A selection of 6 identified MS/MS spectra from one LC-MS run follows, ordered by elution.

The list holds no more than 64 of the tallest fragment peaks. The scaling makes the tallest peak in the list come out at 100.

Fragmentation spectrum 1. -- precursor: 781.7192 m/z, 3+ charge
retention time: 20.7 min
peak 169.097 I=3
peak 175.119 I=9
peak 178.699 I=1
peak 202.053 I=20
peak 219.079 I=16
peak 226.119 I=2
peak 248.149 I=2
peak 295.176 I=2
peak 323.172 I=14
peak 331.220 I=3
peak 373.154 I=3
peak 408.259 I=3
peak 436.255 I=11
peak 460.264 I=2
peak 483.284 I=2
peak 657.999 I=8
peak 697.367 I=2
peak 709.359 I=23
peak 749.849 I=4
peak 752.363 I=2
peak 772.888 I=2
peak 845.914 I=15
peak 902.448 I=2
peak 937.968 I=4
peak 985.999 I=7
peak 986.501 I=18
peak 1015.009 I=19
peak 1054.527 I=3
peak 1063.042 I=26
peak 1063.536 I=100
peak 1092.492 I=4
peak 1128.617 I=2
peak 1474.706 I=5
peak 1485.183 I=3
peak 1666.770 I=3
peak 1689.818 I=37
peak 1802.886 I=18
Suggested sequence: AM[Oxidation]PGPAISQNIGGEEGTKEERR
P(correct): 90%
Mass error: +3.1 ppm; Cleavages seen: 8 of 21; Order taken from the database: A1-M2, P3-G4, P5-A6, S8-Q9, N10-E19
Ion assignments:
peak 169.097 I=3 [n/a]
peak 175.119 I=9 [y(1)]
peak 178.699 I=1 [n/a]
peak 202.053 I=20 [n/a]
peak 219.079 I=16 [b(2)]
peak 226.119 I=2 [internal-GPA]
peak 248.149 I=2 [n/a]
peak 295.176 I=2 [n/a]
peak 323.172 I=14 [internal-PGPA]
peak 331.220 I=3 [y(2)]
peak 373.154 I=3 [b(4)]
peak 408.259 I=3 [n/a]
peak 436.255 I=11 [internal-PGPAI]
peak 460.264 I=2 [y(3)]
peak 483.284 I=2 [n/a]
peak 657.999 I=8 [n/a]
peak 697.367 I=2 [n/a]
peak 709.359 I=23 [n/a]
peak 749.849 I=4 [n/a]
peak 752.363 I=2 [n/a]
peak 772.888 I=2 [n/a]
peak 845.914 I=15 [n/a]
peak 902.448 I=2 [n/a]
peak 937.968 I=4 [n/a]
peak 985.999 I=7 [y(18)++]
peak 986.501 I=18 [y(8)-H2O]
peak 1015.009 I=19 [n/a]
peak 1054.527 I=3 [y(20)-NH3++]
peak 1063.042 I=26 [y(20)++]
peak 1063.536 I=100 [n/a]
peak 1092.492 I=4 [n/a]
peak 1128.617 I=2 [n/a]
peak 1474.706 I=5 [y(13)]
peak 1485.183 I=3 [n/a]
peak 1666.770 I=3 [n/a]
peak 1689.818 I=37 [y(15)]
peak 1802.886 I=18 [y(16)]

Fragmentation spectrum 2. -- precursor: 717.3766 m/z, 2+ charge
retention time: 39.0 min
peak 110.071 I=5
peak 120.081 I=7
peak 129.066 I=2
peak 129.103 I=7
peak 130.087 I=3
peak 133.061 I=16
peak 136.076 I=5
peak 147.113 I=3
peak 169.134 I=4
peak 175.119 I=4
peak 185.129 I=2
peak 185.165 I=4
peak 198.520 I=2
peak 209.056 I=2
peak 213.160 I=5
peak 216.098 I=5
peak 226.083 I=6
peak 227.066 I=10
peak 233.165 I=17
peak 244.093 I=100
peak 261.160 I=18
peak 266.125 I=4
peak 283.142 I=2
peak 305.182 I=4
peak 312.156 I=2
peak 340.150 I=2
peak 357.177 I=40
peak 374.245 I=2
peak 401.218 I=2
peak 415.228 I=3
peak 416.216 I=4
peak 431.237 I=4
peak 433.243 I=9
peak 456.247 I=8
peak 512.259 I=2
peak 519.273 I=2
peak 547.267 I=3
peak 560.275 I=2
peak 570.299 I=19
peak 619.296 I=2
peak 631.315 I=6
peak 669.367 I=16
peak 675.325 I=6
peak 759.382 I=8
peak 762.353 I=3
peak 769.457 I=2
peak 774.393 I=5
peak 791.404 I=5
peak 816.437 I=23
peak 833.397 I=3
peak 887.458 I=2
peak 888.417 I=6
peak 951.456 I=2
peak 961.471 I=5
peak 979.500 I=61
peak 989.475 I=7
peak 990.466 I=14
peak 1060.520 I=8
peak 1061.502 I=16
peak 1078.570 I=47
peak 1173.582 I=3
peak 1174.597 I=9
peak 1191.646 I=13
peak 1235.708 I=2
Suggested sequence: IFLATEQAEGAGAR
P(correct): 99%
Mass error: +5.3 ppm; Cleavages seen: 10 of 13; Order taken from the database: I1-F2, A11-A13
Ion assignments:
peak 110.071 I=5 [n/a]
peak 120.081 I=7 [imm(F)]
peak 129.066 I=2 [n/a]
peak 129.103 I=7 [n/a]
peak 130.087 I=3 [n/a]
peak 133.061 I=16 [n/a]
peak 136.076 I=5 [n/a]
peak 147.113 I=3 [n/a]
peak 169.134 I=4 [n/a]
peak 175.119 I=4 [y(1)]
peak 185.129 I=2 [n/a]
peak 185.165 I=4 [n/a]
peak 198.520 I=2 [n/a]
peak 209.056 I=2 [n/a]
peak 213.160 I=5 [n/a]
peak 216.098 I=5 [n/a]
peak 226.083 I=6 [n/a]
peak 227.066 I=10 [n/a]
peak 233.165 I=17 [a(2)]
peak 244.093 I=100 [n/a]
peak 261.160 I=18 [b(2)]
peak 266.125 I=4 [n/a]
peak 283.142 I=2 [n/a]
peak 305.182 I=4 [n/a]
peak 312.156 I=2 [n/a]
peak 340.150 I=2 [n/a]
peak 357.177 I=40 [n/a]
peak 374.245 I=2 [b(3)]
peak 401.218 I=2 [n/a]
peak 415.228 I=3 [n/a]
peak 416.216 I=4 [n/a]
peak 431.237 I=4 [y(5)]
peak 433.243 I=9 [n/a]
peak 456.247 I=8 [n/a]
peak 512.259 I=2 [n/a]
peak 519.273 I=2 [n/a]
peak 547.267 I=3 [n/a]
peak 560.275 I=2 [y(6)]
peak 570.299 I=19 [n/a]
peak 619.296 I=2 [n/a]
peak 631.315 I=6 [y(7)]
peak 669.367 I=16 [n/a]
peak 675.325 I=6 [n/a]
peak 759.382 I=8 [y(8)]
peak 762.353 I=3 [n/a]
peak 769.457 I=2 [n/a]
peak 774.393 I=5 [n/a]
peak 791.404 I=5 [n/a]
peak 816.437 I=23 [n/a]
peak 833.397 I=3 [n/a]
peak 887.458 I=2 [n/a]
peak 888.417 I=6 [y(9)]
peak 951.456 I=2 [n/a]
peak 961.471 I=5 [n/a]
peak 979.500 I=61 [n/a]
peak 989.475 I=7 [y(10)]
peak 990.466 I=14 [n/a]
peak 1060.520 I=8 [b(10)]
peak 1061.502 I=16 [n/a]
peak 1078.570 I=47 [n/a]
peak 1173.582 I=3 [y(12)]
peak 1174.597 I=9 [n/a]
peak 1191.646 I=13 [n/a]
peak 1235.708 I=2 [n/a]

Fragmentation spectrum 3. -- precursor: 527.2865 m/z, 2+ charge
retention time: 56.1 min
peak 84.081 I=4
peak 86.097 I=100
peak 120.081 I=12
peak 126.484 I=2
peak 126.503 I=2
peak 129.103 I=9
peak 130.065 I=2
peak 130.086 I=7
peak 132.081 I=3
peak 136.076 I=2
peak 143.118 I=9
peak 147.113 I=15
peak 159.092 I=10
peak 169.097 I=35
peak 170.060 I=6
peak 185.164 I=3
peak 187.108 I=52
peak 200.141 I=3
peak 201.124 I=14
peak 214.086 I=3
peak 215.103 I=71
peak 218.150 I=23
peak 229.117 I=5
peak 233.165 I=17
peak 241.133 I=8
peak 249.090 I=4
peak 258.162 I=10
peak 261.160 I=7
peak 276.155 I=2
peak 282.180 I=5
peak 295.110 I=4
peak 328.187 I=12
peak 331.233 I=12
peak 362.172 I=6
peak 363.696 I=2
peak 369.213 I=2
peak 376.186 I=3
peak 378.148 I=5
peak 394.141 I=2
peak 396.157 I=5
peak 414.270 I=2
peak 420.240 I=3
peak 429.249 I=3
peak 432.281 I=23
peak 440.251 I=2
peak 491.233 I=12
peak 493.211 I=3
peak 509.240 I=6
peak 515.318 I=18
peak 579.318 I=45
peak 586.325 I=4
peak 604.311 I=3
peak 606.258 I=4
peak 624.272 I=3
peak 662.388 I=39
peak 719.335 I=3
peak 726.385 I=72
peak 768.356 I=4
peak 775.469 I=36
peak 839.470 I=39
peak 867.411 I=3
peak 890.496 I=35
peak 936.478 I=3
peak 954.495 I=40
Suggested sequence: VDLFM[Oxidation]TIAK
P(correct): 99%
Mass error: +0.8 ppm; Cleavages seen: 8 of 8; Order taken from the database: none
Ion assignments:
peak 84.081 I=4 [imm(K-NH3)]
peak 86.097 I=100 [imm(L/I)]
peak 120.081 I=12 [imm(F)]
peak 126.484 I=2 [n/a]
peak 126.503 I=2 [n/a]
peak 129.103 I=9 [y(1)-H2O]
peak 130.065 I=2 [n/a]
peak 130.086 I=7 [y(1)-NH3]
peak 132.081 I=3 [n/a]
peak 136.076 I=2 [n/a]
peak 143.118 I=9 [n/a]
peak 147.113 I=15 [y(1)]
peak 159.092 I=10 [n/a]
peak 169.097 I=35 [n/a]
peak 170.060 I=6 [n/a]
peak 185.164 I=3 [n/a]
peak 187.108 I=52 [a(2)]
peak 200.141 I=3 [y(2)-H2O]
peak 201.124 I=14 [y(2)-NH3]
peak 214.086 I=3 [n/a]
peak 215.103 I=71 [b(2)]
peak 218.150 I=23 [y(2)]
peak 229.117 I=5 [internal-DL]
peak 233.165 I=17 [internal-LF-CO]
peak 241.133 I=8 [n/a]
peak 249.090 I=4 [internal-M[Oxidation]T]
peak 258.162 I=10 [n/a]
peak 261.160 I=7 [internal-LF]
peak 276.155 I=2 [n/a]
peak 282.180 I=5 [n/a]
peak 295.110 I=4 [internal-FM[Oxidation]]
peak 328.187 I=12 [b(3)]
peak 331.233 I=12 [y(3)]
peak 362.172 I=6 [internal-M[Oxidation]TI]
peak 363.696 I=2 [y(6)++]
peak 369.213 I=2 [n/a]
peak 376.186 I=3 [internal-DLF]
peak 378.148 I=5 [internal-FM[Oxidation]T-H2O]
peak 394.141 I=2 [n/a]
peak 396.157 I=5 [internal-FM[Oxidation]T]
peak 414.270 I=2 [y(4)-H2O]
peak 420.240 I=3 [y(7)++]
peak 429.249 I=3 [n/a]
peak 432.281 I=23 [y(4)]
peak 440.251 I=2 [n/a]
peak 491.233 I=12 [n/a]
peak 493.211 I=3 [n/a]
peak 509.240 I=6 [internal-LFM[Oxidation]T]
peak 515.318 I=18 [y(5)-CH4SO]
peak 579.318 I=45 [y(5)]
peak 586.325 I=4 [n/a]
peak 604.311 I=3 [n/a]
peak 606.258 I=4 [n/a]
peak 624.272 I=3 [n/a]
peak 662.388 I=39 [y(6)-CH4SO]
peak 719.335 I=3 [n/a]
peak 726.385 I=72 [y(6)]
peak 768.356 I=4 [n/a]
peak 775.469 I=36 [y(7)-CH4SO]
peak 839.470 I=39 [y(7)]
peak 867.411 I=3 [n/a]
peak 890.496 I=35 [y(8)-CH4SO]
peak 936.478 I=3 [y(8)-H2O]
peak 954.495 I=40 [y(8)]

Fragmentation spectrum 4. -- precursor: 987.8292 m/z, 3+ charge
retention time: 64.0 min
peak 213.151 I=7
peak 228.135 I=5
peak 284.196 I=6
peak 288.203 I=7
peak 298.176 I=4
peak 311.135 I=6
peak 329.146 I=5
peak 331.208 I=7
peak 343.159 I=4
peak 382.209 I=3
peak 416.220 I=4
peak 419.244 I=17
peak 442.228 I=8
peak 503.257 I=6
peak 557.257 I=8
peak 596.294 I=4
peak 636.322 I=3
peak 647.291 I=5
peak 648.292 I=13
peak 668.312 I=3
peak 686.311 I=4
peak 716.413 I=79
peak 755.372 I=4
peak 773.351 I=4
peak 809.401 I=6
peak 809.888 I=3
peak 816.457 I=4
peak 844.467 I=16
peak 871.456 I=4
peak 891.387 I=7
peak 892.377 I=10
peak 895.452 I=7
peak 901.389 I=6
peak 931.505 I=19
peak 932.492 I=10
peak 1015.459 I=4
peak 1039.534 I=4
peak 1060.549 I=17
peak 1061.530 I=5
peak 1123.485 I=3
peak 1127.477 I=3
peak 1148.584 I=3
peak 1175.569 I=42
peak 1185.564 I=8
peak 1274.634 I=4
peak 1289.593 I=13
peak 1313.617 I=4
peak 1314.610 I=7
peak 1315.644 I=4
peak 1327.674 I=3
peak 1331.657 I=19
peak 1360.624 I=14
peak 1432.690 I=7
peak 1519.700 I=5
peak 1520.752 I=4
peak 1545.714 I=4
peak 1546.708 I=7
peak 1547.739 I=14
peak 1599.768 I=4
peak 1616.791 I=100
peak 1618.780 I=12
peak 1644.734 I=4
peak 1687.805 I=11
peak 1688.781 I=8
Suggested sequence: ITTASVSAASGSIQAPSTGVDESQPTVMLR
P(correct): 90%
Mass error: -3.5 ppm; Cleavages seen: 11 of 29; Order taken from the database: I1-Q14, P16-S17, G19-V20, P25-V27, L29-R30
Ion assignments:
peak 213.151 I=7 [n/a]
peak 228.135 I=5 [n/a]
peak 284.196 I=6 [n/a]
peak 288.203 I=7 [y(2)]
peak 298.176 I=4 [b(3)-H2O]
peak 311.135 I=6 [n/a]
peak 329.146 I=5 [n/a]
peak 331.208 I=7 [n/a]
peak 343.159 I=4 [internal-PSTG]
peak 382.209 I=3 [n/a]
peak 416.220 I=4 [n/a]
peak 419.244 I=17 [y(3)]
peak 442.228 I=8 [internal-PSTGV]
peak 503.257 I=6 [n/a]
peak 557.257 I=8 [internal-PSTGVD]
peak 596.294 I=4 [n/a]
peak 636.322 I=3 [n/a]
peak 647.291 I=5 [n/a]
peak 648.292 I=13 [n/a]
peak 668.312 I=3 [n/a]
peak 686.311 I=4 [n/a]
peak 716.413 I=79 [y(6)]
peak 755.372 I=4 [n/a]
peak 773.351 I=4 [n/a]
peak 809.401 I=6 [n/a]
peak 809.888 I=3 [n/a]
peak 816.457 I=4 [n/a]
peak 844.467 I=16 [y(7)]
peak 871.456 I=4 [b(10)-H2O]
peak 891.387 I=7 [n/a]
peak 892.377 I=10 [n/a]
peak 895.452 I=7 [n/a]
peak 901.389 I=6 [n/a]
peak 931.505 I=19 [y(8)]
peak 932.492 I=10 [n/a]
peak 1015.459 I=4 [n/a]
peak 1039.534 I=4 [n/a]
peak 1060.549 I=17 [y(9)]
peak 1061.530 I=5 [n/a]
peak 1123.485 I=3 [n/a]
peak 1127.477 I=3 [n/a]
peak 1148.584 I=3 [n/a]
peak 1175.569 I=42 [y(10)]
peak 1185.564 I=8 [n/a]
peak 1274.634 I=4 [b(14)]
peak 1289.593 I=13 [n/a]
peak 1313.617 I=4 [n/a]
peak 1314.610 I=7 [y(12)-NH3]
peak 1315.644 I=4 [n/a]
peak 1327.674 I=3 [b(15)-H2O]
peak 1331.657 I=19 [y(12)]
peak 1360.624 I=14 [n/a]
peak 1432.690 I=7 [y(13)]
peak 1519.700 I=5 [n/a]
peak 1520.752 I=4 [n/a]
peak 1545.714 I=4 [n/a]
peak 1546.708 I=7 [n/a]
peak 1547.739 I=14 [n/a]
peak 1599.768 I=4 [y(15)-NH3]
peak 1616.791 I=100 [y(15)]
peak 1618.780 I=12 [n/a]
peak 1644.734 I=4 [n/a]
peak 1687.805 I=11 [y(16)]
peak 1688.781 I=8 [n/a]

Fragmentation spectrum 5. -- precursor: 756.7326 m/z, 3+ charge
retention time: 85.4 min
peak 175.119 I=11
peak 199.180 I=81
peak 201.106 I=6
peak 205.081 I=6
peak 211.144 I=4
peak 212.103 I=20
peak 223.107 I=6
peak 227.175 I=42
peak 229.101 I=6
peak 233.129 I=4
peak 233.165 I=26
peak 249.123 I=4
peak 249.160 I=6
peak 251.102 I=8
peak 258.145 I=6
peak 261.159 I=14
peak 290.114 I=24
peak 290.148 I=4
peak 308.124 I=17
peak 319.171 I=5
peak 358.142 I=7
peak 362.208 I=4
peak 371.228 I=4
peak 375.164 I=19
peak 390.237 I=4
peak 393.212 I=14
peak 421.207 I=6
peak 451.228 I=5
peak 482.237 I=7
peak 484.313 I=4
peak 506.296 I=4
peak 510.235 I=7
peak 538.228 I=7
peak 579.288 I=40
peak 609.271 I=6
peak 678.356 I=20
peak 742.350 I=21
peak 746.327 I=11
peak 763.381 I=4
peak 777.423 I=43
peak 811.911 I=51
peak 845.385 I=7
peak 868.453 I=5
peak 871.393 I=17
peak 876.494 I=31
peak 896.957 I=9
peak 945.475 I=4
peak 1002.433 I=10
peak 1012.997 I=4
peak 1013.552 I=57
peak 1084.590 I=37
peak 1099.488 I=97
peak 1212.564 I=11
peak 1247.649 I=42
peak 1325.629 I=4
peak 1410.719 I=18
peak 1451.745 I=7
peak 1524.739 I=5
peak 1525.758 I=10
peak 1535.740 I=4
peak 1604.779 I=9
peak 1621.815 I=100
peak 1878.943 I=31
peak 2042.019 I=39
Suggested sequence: LLYSGLPNYYAHVVNLFER
P(correct): 99%
Mass error: +0.9 ppm; Cleavages seen: 13 of 18; Order taken from the database: S4-L6, N15-L16, F17-E18
Ion assignments:
peak 175.119 I=11 [y(1)]
peak 199.180 I=81 [a(2)]
peak 201.106 I=6 [n/a]
peak 205.081 I=6 [n/a]
peak 211.144 I=4 [internal-LP]
peak 212.103 I=20 [internal-PN]
peak 223.107 I=6 [internal-YS-CO]
peak 227.175 I=42 [b(2)]
peak 229.101 I=6 [n/a]
peak 233.129 I=4 [n/a]
peak 233.165 I=26 [n/a]
peak 249.123 I=4 [n/a]
peak 249.160 I=6 [n/a]
peak 251.102 I=8 [internal-YS]
peak 258.145 I=6 [internal-SGL]
peak 261.159 I=14 [n/a]
peak 290.114 I=24 [internal-YSG-H2O]
peak 290.148 I=4 [n/a]
peak 308.124 I=17 [internal-YSG]
peak 319.171 I=5 [n/a]
peak 358.142 I=7 [n/a]
peak 362.208 I=4 [n/a]
peak 371.228 I=4 [n/a]
peak 375.164 I=19 [internal-PNY]
peak 390.237 I=4 [b(3)]
peak 393.212 I=14 [n/a]
peak 421.207 I=6 [internal-LYSG]
peak 451.228 I=5 [y(3)]
peak 482.237 I=7 [n/a]
peak 484.313 I=4 [n/a]
peak 506.296 I=4 [n/a]
peak 510.235 I=7 [n/a]
peak 538.228 I=7 [internal-PNYY]
peak 579.288 I=40 [n/a]
peak 609.271 I=6 [n/a]
peak 678.356 I=20 [y(5)]
peak 742.350 I=21 [n/a]
peak 746.327 I=11 [internal-PNYYAH]
peak 763.381 I=4 [n/a]
peak 777.423 I=43 [y(6)]
peak 811.911 I=51 [n/a]
peak 845.385 I=7 [n/a]
peak 868.453 I=5 [n/a]
peak 871.393 I=17 [n/a]
peak 876.494 I=31 [y(7)]
peak 896.957 I=9 [n/a]
peak 945.475 I=4 [n/a]
peak 1002.433 I=10 [n/a]
peak 1012.997 I=4 [y(17)-NH3++]
peak 1013.552 I=57 [y(8)]
peak 1084.590 I=37 [y(9)]
peak 1099.488 I=97 [n/a]
peak 1212.564 I=11 [n/a]
peak 1247.649 I=42 [y(10)]
peak 1325.629 I=4 [n/a]
peak 1410.719 I=18 [y(11)]
peak 1451.745 I=7 [n/a]
peak 1524.739 I=5 [y(12)]
peak 1525.758 I=10 [n/a]
peak 1535.740 I=4 [n/a]
peak 1604.779 I=9 [y(13)-NH3]
peak 1621.815 I=100 [y(13)]
peak 1878.943 I=31 [y(16)]
peak 2042.019 I=39 [y(17)]
Apparently also in the isolation window: IFTPLLHYLDDNKEIIPMEYPYGSR, 4+, precursor 756.88. Ions: 261.159 = b(2) | 319.171 = y(3) | 362.208 = b(3) | 482.237 = y(4) | 579.288 = y(5) | 742.350 = y(6) | 871.393 = y(7) | 1002.433 = y(8) | 1099.488 = y(9) | 1212.564 = y(10)

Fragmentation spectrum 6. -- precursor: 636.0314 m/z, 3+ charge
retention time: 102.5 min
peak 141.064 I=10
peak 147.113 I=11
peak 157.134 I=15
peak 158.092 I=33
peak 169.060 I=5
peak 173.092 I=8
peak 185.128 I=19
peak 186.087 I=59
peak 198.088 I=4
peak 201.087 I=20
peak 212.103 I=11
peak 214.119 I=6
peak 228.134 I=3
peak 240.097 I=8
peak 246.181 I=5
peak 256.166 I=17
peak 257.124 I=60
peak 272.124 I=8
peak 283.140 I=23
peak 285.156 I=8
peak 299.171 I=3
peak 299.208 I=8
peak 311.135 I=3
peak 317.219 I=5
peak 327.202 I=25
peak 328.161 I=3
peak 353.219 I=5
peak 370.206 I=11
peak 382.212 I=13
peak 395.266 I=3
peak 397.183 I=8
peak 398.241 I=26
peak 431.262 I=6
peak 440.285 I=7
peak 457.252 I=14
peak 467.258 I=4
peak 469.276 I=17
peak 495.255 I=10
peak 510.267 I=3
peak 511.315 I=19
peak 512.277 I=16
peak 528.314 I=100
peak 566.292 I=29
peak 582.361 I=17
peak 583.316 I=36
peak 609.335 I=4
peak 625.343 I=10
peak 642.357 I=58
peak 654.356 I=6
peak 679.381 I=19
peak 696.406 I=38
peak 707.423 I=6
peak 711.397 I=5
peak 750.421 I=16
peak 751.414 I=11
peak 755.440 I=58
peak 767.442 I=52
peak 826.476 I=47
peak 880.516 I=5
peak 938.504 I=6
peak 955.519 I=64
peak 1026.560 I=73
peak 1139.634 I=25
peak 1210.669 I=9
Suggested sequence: NAAIAAALAIAEAINPNAVK
P(correct): 99%
Mass error: +2.1 ppm; Cleavages seen: 17 of 19; Order taken from the database: N1-A2
Ion assignments:
peak 141.064 I=10 [n/a]
peak 147.113 I=11 [y(1)]
peak 157.134 I=15 [internal-AI-CO]
peak 158.092 I=33 [a(2)]
peak 169.060 I=5 [b(2)-NH3]
peak 173.092 I=8 [internal-AE-CO]
peak 185.128 I=19 [internal-AI]
peak 186.087 I=59 [b(2)]
peak 198.088 I=4 [n/a]
peak 201.087 I=20 [internal-AE]
peak 212.103 I=11 [internal-NP]
peak 214.119 I=6 [internal-AAA]
peak 228.134 I=3 [internal-IN]
peak 240.097 I=8 [b(3)-NH3]
peak 246.181 I=5 [y(2)]
peak 256.166 I=17 [internal-AAI]
peak 257.124 I=60 [b(3)]
peak 272.124 I=8 [internal-AEA]
peak 283.140 I=23 [internal-PNA]
peak 285.156 I=8 [internal-NAV]
peak 299.171 I=3 [internal-AIN]
peak 299.208 I=8 [y(3)-H2O]
peak 311.135 I=3 [n/a]
peak 317.219 I=5 [y(3)]
peak 327.202 I=25 [internal-AAIA]
peak 328.161 I=3 [n/a]
peak 353.219 I=5 [n/a]
peak 370.206 I=11 [b(4)]
peak 382.212 I=13 [n/a]
peak 395.266 I=3 [n/a]
peak 397.183 I=8 [internal-NPNA]
peak 398.241 I=26 [n/a]
peak 431.262 I=6 [y(4)]
peak 440.285 I=7 [n/a]
peak 457.252 I=14 [n/a]
peak 467.258 I=4 [n/a]
peak 469.276 I=17 [n/a]
peak 495.255 I=10 [b(6)-NH3]
peak 510.267 I=3 [n/a]
peak 511.315 I=19 [n/a]
peak 512.277 I=16 [b(6)]
peak 528.314 I=100 [y(5)]
peak 566.292 I=29 [b(7)-NH3]
peak 582.361 I=17 [n/a]
peak 583.316 I=36 [b(7)]
peak 609.335 I=4 [n/a]
peak 625.343 I=10 [n/a]
peak 642.357 I=58 [y(6)]
peak 654.356 I=6 [n/a]
peak 679.381 I=19 [b(8)-NH3]
peak 696.406 I=38 [b(8)]
peak 707.423 I=6 [n/a]
peak 711.397 I=5 [n/a]
peak 750.421 I=16 [b(9)-NH3]
peak 751.414 I=11 [n/a]
peak 755.440 I=58 [y(7)]
peak 767.442 I=52 [b(9)]
peak 826.476 I=47 [y(8)]
peak 880.516 I=5 [b(10)]
peak 938.504 I=6 [y(9)-NH3]
peak 955.519 I=64 [y(9)]
peak 1026.560 I=73 [y(10)]
peak 1139.634 I=25 [y(11)]
peak 1210.669 I=9 [y(12)]

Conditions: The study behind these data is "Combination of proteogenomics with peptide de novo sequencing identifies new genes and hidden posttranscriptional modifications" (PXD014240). Material from Sordaria macrospora was analysed. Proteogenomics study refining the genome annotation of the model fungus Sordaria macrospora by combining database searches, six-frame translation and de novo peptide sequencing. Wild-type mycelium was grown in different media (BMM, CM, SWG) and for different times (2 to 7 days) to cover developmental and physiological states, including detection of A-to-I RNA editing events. Sample conditions: strain: R19027 (wild type); genotype: wild type; genome: PRJNA391581; material: mycelium; time: 7 days; medium: BMM liquid medium; method: trypsin digestion, pH 8. Cleavage enzyme: trypsin.